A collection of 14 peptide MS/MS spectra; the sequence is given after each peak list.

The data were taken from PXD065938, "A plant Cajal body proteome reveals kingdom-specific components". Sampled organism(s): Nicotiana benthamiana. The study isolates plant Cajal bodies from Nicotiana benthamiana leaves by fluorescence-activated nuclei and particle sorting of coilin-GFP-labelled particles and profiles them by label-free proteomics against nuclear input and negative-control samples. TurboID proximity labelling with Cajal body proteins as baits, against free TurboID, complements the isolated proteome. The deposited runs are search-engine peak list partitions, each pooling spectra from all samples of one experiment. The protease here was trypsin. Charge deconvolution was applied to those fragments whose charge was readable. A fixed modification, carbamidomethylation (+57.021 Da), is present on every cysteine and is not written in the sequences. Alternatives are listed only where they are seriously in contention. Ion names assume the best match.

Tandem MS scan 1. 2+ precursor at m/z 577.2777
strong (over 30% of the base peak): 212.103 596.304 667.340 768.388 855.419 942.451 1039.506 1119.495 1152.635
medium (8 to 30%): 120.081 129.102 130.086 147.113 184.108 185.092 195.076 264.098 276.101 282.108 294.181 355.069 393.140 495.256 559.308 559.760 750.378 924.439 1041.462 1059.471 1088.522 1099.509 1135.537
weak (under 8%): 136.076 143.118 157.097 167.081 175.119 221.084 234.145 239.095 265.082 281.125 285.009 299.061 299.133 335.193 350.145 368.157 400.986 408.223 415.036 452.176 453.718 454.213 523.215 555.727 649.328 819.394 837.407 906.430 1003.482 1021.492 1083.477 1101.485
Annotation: y_1 +K = 147.113, y_2 +F = 294.181, y_3 +N = 408.223, y_4 +S = 495.256, y_5 +T = 596.304, y_6 +A = 667.340, y_7 +T = 768.388, y_8 +S = 855.419, y_9 +S = 942.451, y_10 +P = 1039.506, b_2 +NP = 212.103, b_3 +S = 299.133, y_1-H2O = 129.102, y_1-NH3 = 130.086, y_6-H2O = 649.328, y_7-H2O = 750.378, y_8-H2O = 837.407, y_9-H2O = 924.439, y_10-H2O = 1021.492, b_2-NH3 = 195.076, b_3-H2O = 281.125, b_3-NH3 = 282.108, b_4-H2O = 368.157, a_2 = 184.108, PS-CO internal = 157.097, PS-H2O internal = 167.081, PS internal = 185.092, immonium F = 120.081
Candidate peptides: {"NPSSTATSNFK": "secure, 99%"}
PTMs: none
Mass error: -0.2 ppm
Backbone bonds with an ion: 10 of 10
Observed mass: 1152.541 Da
Residues whose order the peaks leave open: none

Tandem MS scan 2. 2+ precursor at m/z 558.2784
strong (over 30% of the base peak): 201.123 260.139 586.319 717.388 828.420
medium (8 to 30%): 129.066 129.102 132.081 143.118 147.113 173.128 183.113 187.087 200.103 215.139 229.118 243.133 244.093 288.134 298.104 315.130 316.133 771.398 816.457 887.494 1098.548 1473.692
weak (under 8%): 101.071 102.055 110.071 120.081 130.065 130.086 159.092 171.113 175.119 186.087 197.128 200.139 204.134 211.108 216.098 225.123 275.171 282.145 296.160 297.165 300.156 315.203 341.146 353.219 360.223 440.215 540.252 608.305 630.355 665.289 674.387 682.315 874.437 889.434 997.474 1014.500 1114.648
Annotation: y_1 +K = 147.113, y_3 +NV = 360.223, y_5 +PE = 586.319, y_7 +GQ = 771.398, y_8 +G = 828.420, y_9 +W = 1014.500, b_2 +TW = 288.134, y_1-H2O = 129.102, y_1-NH3 = 130.086, y_9-NH3 = 997.474, a_2 = 260.139, PEN internal = 341.146, PENV internal = 440.215, immonium Q = 101.071, immonium E = 102.055, immonium W = 159.092
Candidate peptides: {"TWGGQPENVK": "secure, 99%"}
PTMs: none
Mass error: +1.4 ppm
Backbone bonds with an ion: 6 of 9
Observed mass: 1114.542 Da
Residues whose order the peaks leave open: G4-Q5, P6-E7, N8-V9

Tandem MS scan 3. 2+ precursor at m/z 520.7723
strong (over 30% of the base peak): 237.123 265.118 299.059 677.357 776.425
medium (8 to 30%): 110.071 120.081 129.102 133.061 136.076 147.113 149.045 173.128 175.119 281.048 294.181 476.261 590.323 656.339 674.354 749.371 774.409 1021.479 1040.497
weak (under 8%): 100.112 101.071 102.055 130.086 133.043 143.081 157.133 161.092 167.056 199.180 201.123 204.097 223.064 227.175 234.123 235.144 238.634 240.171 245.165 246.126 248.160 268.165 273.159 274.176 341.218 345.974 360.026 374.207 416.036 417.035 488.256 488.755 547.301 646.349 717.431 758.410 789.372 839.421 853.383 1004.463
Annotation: y_1 +R = 175.119, y_5 = 590.323, y_6 +S = 677.357, y_7 +V = 776.425, b_2 +TY = 265.118, y_7-H2O = 758.410, a_2 = 237.123, SL-CO internal = 173.128, SL internal = 201.123, immonium Y = 136.076
Candidate peptides: {"TYVSTNSLR": "secure, 99%"}
PTMs: none
Mass error: +0.2 ppm
Backbone bonds with an ion: 4 of 8
Observed mass: 1039.530 Da
Residues whose order the peaks leave open: T1-Y2, T5-L8

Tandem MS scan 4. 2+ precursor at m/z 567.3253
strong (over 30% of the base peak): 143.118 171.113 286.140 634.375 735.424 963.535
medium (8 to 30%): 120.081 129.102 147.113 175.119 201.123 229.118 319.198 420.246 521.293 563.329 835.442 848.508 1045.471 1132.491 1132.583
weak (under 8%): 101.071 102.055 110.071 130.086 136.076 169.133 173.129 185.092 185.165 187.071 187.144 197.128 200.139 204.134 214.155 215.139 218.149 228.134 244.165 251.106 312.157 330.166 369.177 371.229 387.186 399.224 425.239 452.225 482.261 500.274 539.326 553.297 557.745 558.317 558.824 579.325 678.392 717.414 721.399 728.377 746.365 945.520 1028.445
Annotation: y_1 +R = 175.119, y_4 +YQI = 579.325, y_5 +R = 735.424, y_6 +I = 848.508, y_7 +D = 963.535, b_2 +GI = 171.113, b_3 +D = 286.140, b_4 +I = 399.224, y_7-H2O = 945.520, a_2 = 143.118, a_4 = 371.229, p-H2O^2 = 558.317, ID-CO internal = 201.123, ID internal = 229.118, immonium Q = 101.071, immonium Y = 136.076, p-H2O^2 13C = 558.824
Candidate peptides: {"GIDIRYQIR": "probable, 95%"}
PTMs: none
Mass error: +0.7 ppm
Backbone bonds with an ion: 5 of 8
Observed mass: 1132.636 Da
Residues whose order the peaks leave open: G1-I2, Y6-I8

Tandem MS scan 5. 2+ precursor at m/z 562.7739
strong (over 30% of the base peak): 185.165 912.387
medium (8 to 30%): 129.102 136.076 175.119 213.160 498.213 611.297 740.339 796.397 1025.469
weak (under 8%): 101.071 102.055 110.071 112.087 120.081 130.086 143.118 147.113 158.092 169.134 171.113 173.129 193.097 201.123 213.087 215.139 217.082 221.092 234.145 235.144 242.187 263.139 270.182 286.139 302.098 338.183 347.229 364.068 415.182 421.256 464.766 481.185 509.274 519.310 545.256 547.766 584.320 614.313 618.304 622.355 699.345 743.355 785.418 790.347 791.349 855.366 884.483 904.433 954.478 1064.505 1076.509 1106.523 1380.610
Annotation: y_1 +R = 175.119, y_2 +Y = 338.183, y_3 +C = 498.213, y_4 +I = 611.297, y_5 +E = 740.339, y_6 +D = 855.366, y_7 +G = 912.387, y_8 +L = 1025.469, b_2 +VL = 213.160, b_3 +G = 270.182, y_1-NH3 = 158.092, y_3-NH3 = 481.185, a_2 = 185.165, a_3 = 242.187, LG-CO internal = 143.118, LG internal = 171.113, LGD internal = 286.139, GDE internal = 302.098, LGDE internal = 415.182, immonium E = 102.055, immonium R-NH3 = 112.087, immonium Y = 136.076
Candidate peptides: {"VLGDEICYR": "secure, 99%"}
PTMs: only the fixed ones
Mass error: +0.0 ppm
Backbone bonds with an ion: 8 of 8
Observed mass: 1123.533 Da
Residues whose order the peaks leave open: none

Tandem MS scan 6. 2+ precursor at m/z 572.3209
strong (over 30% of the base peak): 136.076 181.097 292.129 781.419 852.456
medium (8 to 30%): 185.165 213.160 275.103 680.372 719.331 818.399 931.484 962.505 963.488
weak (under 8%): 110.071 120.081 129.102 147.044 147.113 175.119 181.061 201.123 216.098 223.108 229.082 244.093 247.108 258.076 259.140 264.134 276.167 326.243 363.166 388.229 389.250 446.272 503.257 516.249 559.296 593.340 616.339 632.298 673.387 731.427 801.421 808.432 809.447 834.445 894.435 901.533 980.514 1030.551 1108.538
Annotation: y_1 +R = 175.119, y_3 +NV = 388.229, y_4 +D = 503.257, y_5 +E = 632.298, y_6 +S = 719.331, y_7 +V = 818.399, y_8 +L = 931.484, y_9 +V = 1030.551, b_2 +IV = 213.160, b_3 +L = 326.243, a_2 = 185.165
Candidate peptides: {"IVLVSEDNVR": "secure, 99%"}
PTMs: none
Mass error: -2.0 ppm
Backbone bonds with an ion: 8 of 9
Observed mass: 1142.627 Da
Residues whose order the peaks leave open: N8-V9

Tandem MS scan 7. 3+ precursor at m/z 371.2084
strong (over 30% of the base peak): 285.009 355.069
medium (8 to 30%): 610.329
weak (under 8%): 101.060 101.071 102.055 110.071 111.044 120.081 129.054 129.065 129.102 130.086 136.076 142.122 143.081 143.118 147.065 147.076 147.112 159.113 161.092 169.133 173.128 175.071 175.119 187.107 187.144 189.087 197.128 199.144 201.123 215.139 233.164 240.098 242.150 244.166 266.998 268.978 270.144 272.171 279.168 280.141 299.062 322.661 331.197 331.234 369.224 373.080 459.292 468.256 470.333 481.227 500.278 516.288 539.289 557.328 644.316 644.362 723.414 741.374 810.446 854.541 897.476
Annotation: y_1 +K = 147.112, y_3 +PS = 331.197, y_4 +H = 468.256, y_5 +A = 539.289, y_6 +A = 610.329, y_7 +I = 723.414, y_8 +S = 810.446, y_9 +S = 897.476, b_2 +LT = 215.139, b_7 = 644.362, y_1-H2O = 129.102, y_1-NH3 = 130.086, b_2-H2O = 197.128, a_2 = 187.144, immonium H = 110.071
Candidate peptides: {"LTSSIAAHPSK": "secure, 99%"}
PTMs: none
Mass error: +0.0 ppm
Backbone bonds with an ion: 8 of 10
Observed mass: 1110.603 Da
Residues whose order the peaks leave open: L1-T2, P9-S10

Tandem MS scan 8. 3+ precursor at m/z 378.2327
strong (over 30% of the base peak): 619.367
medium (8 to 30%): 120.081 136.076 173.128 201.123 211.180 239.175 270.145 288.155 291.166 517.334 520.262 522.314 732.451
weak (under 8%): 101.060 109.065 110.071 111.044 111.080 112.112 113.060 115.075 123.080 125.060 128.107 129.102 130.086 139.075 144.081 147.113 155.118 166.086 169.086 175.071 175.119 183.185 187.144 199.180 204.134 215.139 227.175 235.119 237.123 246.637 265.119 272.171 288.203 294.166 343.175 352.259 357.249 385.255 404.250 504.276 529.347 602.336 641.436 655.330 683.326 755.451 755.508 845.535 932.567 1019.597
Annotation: y_1 +R = 175.119, y_2 +P = 272.171, y_3 +L = 385.255, y_4 +H = 522.314, y_5 +P = 619.367, y_6 +L = 732.451, y_7 +L = 845.535, y_8 +S = 932.567, y_9 +S = 1019.597, b_2 +LS = 201.123, b_3 +S = 288.155, y_5-NH3 = 602.336, b_3-H2O = 270.145, a_2 = 173.128, SS internal = 175.071, LL-CO internal = 199.180, LL internal = 227.175, PH internal = 235.119, immonium H = 110.071
Candidate peptides: {"LSSLLPHLPR": "secure, 99%"}
PTMs: none
Mass error: -0.1 ppm
Backbone bonds with an ion: 9 of 9
Observed mass: 1131.676 Da
Residues whose order the peaks leave open: none

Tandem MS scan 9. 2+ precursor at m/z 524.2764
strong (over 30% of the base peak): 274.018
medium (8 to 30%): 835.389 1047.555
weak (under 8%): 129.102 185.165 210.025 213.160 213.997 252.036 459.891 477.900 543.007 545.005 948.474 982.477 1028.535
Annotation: y_7 = 835.389, y_8 +I = 948.474, b_2 +VI = 213.160, a_2 = 185.165
Candidate peptides: {"VISNDESKR": "probable, 90%"}
PTMs: none
Mass error: +2.5 ppm
Backbone bonds with an ion: 2 of 8
Observed mass: 1046.538 Da
Residues whose order the peaks leave open: S3-R9

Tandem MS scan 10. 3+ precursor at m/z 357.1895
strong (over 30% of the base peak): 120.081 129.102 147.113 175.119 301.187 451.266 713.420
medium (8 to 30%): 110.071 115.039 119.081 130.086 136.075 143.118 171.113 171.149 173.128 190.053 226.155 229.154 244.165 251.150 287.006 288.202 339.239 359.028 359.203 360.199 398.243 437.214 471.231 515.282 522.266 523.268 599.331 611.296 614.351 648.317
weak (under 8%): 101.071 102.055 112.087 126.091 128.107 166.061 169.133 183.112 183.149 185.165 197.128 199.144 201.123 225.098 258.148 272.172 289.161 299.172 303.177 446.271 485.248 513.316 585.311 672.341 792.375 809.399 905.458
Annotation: y_1 +R = 175.119, y_2 +N = 289.161, y_3 +A = 360.199, y_5 +PQ = 585.311, y_6 +S = 672.341, y_7 +H = 809.399, b_4 = 485.248, y_4-NH3 = 471.231, y_7-NH3 = 792.375, y_8-NH3 = 905.458, immonium Q = 101.071, immonium H = 110.071, immonium R-NH3 = 112.087, immonium F = 120.081
Candidate peptides: {"FIHSPQANR": "secure, 99%"}
PTMs: none
Mass error: +0.2 ppm
Backbone bonds with an ion: 6 of 8
Observed mass: 1068.547 Da
Residues whose order the peaks leave open: F1-I2, P5-Q6

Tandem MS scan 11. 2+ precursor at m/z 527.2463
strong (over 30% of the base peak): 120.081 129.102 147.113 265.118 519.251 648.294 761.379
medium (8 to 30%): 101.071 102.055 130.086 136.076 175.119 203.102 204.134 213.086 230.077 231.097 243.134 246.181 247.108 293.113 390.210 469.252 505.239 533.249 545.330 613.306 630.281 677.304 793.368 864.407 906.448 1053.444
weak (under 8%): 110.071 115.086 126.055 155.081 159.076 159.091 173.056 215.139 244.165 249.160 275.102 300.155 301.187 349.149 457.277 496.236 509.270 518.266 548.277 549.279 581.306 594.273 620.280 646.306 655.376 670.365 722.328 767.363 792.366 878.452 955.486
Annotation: y_1 +R = 175.119, y_3 +TN = 390.210, y_4 +E = 519.251, y_5 +E = 648.294, y_6 +I = 761.379, b_2 +EY = 293.113, y_5-H2O = 630.281, b_2-H2O = 275.102, a_1 = 102.055, a_2 = 265.118, immonium Y = 136.076
Candidate peptides: {"EYIEETNR": "secure, 99%"}
PTMs: none
Mass error: +0.6 ppm
Backbone bonds with an ion: 5 of 7
Observed mass: 1052.478 Da
Residues whose order the peaks leave open: E1-Y2, T6-N7

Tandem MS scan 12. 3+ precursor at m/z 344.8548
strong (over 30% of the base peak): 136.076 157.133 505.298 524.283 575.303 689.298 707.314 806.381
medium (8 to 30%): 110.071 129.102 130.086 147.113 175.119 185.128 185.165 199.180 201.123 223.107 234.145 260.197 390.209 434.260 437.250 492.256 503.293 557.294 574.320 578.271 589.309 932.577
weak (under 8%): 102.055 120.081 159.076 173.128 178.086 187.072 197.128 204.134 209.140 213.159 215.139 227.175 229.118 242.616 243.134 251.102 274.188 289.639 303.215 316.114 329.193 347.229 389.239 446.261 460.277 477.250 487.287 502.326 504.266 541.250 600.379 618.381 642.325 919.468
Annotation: y_1 +K = 147.113, y_2 +R = 303.215, y_4 +CD = 578.271, y_4^2 = 289.639, y_5 +E = 707.314, y_6 +V = 806.381, y_7 +I = 919.468, b_2 +LI = 227.175, y_1-H2O = 129.102, y_1-NH3 = 130.086, y_5-H2O = 689.298, a_2 = 199.180, immonium E = 102.055
Candidate peptides: {"LIVECDRK": "secure, 99%"}
PTMs: only the fixed ones
Mass error: -0.8 ppm
Backbone bonds with an ion: 6 of 7
Observed mass: 1031.543 Da
Residues whose order the peaks leave open: C5-D6

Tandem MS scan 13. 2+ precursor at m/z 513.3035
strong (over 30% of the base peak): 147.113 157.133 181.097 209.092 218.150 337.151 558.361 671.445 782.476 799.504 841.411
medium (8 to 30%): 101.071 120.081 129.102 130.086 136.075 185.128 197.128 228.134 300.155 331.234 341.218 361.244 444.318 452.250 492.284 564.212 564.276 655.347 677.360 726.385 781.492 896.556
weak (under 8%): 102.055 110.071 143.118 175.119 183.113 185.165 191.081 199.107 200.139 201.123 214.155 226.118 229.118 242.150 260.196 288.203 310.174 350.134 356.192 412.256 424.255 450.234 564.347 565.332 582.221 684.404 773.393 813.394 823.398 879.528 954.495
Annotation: y_1 +K = 147.113, y_2 +A = 218.150, y_3 +L = 331.234, y_4 +L = 444.318, y_5 +N = 558.361, y_6 +L = 671.445, y_7 +Q = 799.504, y_8 +P = 896.556, y_1-H2O = 129.102, y_1-NH3 = 130.086, y_2-H2O = 200.139, y_2-NH3 = 201.123, y_7-NH3 = 782.476, y_8-NH3 = 879.528, b_2-H2O = 209.092, b_3-H2O = 337.151, b_4-H2O = 450.234, b_5-H2O = 564.276, b_6-H2O = 677.360, a_1 = 102.055, a_2 = 199.107, LA-CO internal = 157.133, LA internal = 185.128, QL-CO internal = 214.155, PQ internal = 226.118, LN internal = 228.134, QL internal = 242.150, LNL internal = 341.218, QLN internal = 356.192, NLLA internal = 412.256, immonium Q = 101.071
Candidate peptides: {"EPQLNLLAK": "secure, 99%"}
PTMs: none
Mass error: +0.7 ppm
Backbone bonds with an ion: 8 of 8
Observed mass: 1024.592 Da
Residues whose order the peaks leave open: none

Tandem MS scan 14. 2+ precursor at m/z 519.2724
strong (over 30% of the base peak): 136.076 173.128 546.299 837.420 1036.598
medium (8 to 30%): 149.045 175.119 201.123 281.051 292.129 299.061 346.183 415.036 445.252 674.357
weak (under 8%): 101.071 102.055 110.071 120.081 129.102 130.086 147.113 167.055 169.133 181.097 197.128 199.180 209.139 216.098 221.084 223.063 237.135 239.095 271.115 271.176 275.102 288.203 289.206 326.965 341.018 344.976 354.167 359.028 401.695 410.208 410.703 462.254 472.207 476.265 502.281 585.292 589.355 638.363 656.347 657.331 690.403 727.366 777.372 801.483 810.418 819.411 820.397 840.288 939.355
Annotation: y_1 +R = 175.119, y_3 +GN = 346.183, y_4 +V = 445.252, y_5 +T = 546.299, y_6 +Q = 674.357, y_7 +Y = 837.420, b_2 +SL = 201.123, y_6-H2O = 656.347, y_6-NH3 = 657.331, y_7-H2O = 819.411, y_7-NH3 = 820.397, y_7-H2O^2 = 410.208, y_7-NH3^2 = 410.703, a_2 = 173.128, YQ internal = 292.129, immonium Q = 101.071, immonium Y = 136.076
Candidate peptides: {"SLYQTVGNR": "secure, 99%"}
PTMs: none
Mass error: +0.1 ppm
Backbone bonds with an ion: 6 of 8
Observed mass: 1036.530 Da
Residues whose order the peaks leave open: S1-L2, G7-N8